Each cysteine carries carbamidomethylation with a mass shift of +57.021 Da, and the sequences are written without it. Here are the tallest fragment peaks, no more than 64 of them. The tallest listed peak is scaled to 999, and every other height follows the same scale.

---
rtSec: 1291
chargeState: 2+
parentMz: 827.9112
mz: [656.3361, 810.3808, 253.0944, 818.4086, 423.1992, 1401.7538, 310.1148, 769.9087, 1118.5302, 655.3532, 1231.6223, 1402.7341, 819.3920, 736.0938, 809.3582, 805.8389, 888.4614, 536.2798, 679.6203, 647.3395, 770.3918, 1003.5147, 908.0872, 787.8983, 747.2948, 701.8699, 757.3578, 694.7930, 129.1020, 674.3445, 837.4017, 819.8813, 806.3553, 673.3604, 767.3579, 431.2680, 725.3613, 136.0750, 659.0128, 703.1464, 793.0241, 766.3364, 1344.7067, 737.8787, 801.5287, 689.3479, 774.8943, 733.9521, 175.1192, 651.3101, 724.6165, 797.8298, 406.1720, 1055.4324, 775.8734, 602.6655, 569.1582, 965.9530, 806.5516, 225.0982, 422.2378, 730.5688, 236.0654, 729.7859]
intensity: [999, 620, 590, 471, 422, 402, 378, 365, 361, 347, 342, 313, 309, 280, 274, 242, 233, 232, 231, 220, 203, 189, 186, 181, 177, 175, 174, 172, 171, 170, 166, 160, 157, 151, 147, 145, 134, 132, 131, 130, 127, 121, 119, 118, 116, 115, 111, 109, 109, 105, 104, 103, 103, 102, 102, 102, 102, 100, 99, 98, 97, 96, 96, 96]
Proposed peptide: DHGLIDDQISEQRK selected as M+1
Match probability: 90%
Could also be: n/a
Mods: none; Chemical formula: C68H112N22O26; Theoretical neutral mass: 1652.8118 Da
Fragment assignments: 129.1020 -> y1-H2O | 225.0982 -> a2 | 253.0944 -> b2 | 310.1148 -> b3 | 423.1992 -> b4 | 431.2680 -> y3 | 536.2798 -> b5 | 647.3395 -> y5 | 651.3101 -> b6 | 766.3364 -> b7 | 769.9087 -> y13 2+ | 818.4086 -> p-H2O 2+ | 1003.5147 -> y8 | 1118.5302 -> y9 | 1231.6223 -> y10 | 1344.7067 -> y11 | 1401.7538 -> y12

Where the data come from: Enzymatic digestion was performed using trypsin. MS instrument: LTQ Orbitrap Elite | fragmentation: HCD.